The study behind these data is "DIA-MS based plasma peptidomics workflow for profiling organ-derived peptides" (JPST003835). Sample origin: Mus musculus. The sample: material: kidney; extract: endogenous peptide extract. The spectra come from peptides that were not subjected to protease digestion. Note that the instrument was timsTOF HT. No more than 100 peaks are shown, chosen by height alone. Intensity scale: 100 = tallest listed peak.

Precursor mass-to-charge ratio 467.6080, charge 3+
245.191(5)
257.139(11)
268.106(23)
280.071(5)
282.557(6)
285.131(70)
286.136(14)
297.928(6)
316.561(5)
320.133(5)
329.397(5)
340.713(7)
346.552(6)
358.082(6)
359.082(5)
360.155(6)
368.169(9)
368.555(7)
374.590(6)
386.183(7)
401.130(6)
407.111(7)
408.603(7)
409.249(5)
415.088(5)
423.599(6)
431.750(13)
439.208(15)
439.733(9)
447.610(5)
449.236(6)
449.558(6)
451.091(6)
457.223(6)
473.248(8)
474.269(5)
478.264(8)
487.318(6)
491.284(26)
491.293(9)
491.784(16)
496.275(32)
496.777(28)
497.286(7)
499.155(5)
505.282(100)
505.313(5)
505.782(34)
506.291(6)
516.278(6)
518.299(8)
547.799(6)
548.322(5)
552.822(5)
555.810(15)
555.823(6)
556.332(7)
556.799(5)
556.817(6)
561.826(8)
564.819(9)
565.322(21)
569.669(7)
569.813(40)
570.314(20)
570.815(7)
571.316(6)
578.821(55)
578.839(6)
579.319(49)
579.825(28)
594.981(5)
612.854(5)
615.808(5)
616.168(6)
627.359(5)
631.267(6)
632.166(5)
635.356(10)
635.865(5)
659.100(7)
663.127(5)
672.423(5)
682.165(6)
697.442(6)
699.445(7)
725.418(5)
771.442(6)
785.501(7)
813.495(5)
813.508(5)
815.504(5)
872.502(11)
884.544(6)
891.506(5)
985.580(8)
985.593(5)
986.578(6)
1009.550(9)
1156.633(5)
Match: FHTAPVRSLFLL
Match confidence: firm
Lower-ranked matches: none in contention
Mods: none | Formula: C68H105N17O15 | Error: +3.3 ppm | Share of listed intensity explained: 51% | Cleavages seen: 6 of 11 | Source protein: Phosphatidylserine decarboxylase proenzyme, mitochondrial (Pisd, Q8BSF4) | Measured neutral mass: 1399.802 Da | Residues the ladder does not order: F1-H2, P5-L9
Peak annotations:
| m/z | ion |
|---|---|
| 245.19 | y2 |
| 257.14 | a2 |
| 285.13 | b2 |
| 286.14 | b2 isotope |
| 368.17 | b3-H2O |
| 386.18 | b3 |
| 439.21 | b4-H2O |
| 439.73 | b8-H2O²⁺ |
| 457.22 | b4 |
| 496.28 | b9-H2O²⁺ |
| 496.78 | b9-H2O²⁺ isotope |
| 505.28 | b9²⁺ |
| 505.78 | b9²⁺ isotope |
| 569.81 | b10-H2O²⁺ |
| 570.31 | b10-H2O²⁺ isotope |
| 570.82 | b10-H2O²⁺ 2nd isotope |
| 571.32 | b10-H2O²⁺ 3rd isotope |
| 578.82 | b10²⁺ |
| 579.32 | b10²⁺ isotope |
| 579.83 | b10²⁺ 2nd isotope |
| 635.36 | b11²⁺ |
| 1009.55 | b9 |
| 1156.63 | b10 |